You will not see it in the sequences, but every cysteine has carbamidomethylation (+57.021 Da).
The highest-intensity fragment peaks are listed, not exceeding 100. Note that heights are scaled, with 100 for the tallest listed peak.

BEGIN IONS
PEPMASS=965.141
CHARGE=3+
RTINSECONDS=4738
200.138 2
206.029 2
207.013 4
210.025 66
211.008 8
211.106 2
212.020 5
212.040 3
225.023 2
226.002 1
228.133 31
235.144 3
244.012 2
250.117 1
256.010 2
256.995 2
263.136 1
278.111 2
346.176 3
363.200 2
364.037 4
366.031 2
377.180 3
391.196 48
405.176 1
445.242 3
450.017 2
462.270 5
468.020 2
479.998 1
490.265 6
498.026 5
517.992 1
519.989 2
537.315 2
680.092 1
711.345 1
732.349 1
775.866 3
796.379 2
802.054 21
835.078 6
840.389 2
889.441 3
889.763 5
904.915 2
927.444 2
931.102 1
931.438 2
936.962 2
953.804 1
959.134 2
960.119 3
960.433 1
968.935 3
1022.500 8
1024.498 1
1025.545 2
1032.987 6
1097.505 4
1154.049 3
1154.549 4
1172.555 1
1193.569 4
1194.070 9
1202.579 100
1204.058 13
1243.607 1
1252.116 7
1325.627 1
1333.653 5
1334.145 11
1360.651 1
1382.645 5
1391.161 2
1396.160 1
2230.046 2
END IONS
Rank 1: LNYVPLEKQEEERQDGGQNESFKR [confident, 99%]
Modified residues: none; Elemental formula: C123H193N37O44; Backbone bonds with an ion: 13 of 23; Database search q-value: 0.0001; Protein: Probable ATP-dependent RNA helicase DDX46 (DDX46, Q7L014); Taxon: Homo sapiens; Neutral mass: 2892.401 Da
Peak assignments:
a2: 200.14
b2-NH3: 211.11
b2: 228.13
internal-YV-CO: 235.14
internal-NY-CO: 250.12
internal-YV: 263.14
internal-NY: 278.11
a3: 363.20
internal-NYV: 377.18
b3: 391.20
a4: 462.27
b4: 490.27
y4: 537.32
y12^2: 711.35
y13^2: 775.87
y21^3: 835.08
y14^2: 840.39
y15^2: 904.92
b15-H2O^2: 927.44
p-H2O^3: 959.13
y16-NH3^2: 960.43
y16^2: 968.94
y9: 1022.50
y17^2: 1032.99
y18^2: 1097.51
y19^2: 1154.05
y19^2 isotope: 1154.55
y20-H2O^2: 1193.57
y20-NH3^2: 1194.07
y20^2: 1202.58
y21-NH3^2: 1243.61
y21^2: 1252.12
y22^2: 1333.65
y22^2 isotope: 1334.15

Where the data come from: Organisms in this study: Homo sapiens and Mus musculus. The peptides result from digestion with trypsin. Spectrometer: Q Exactive.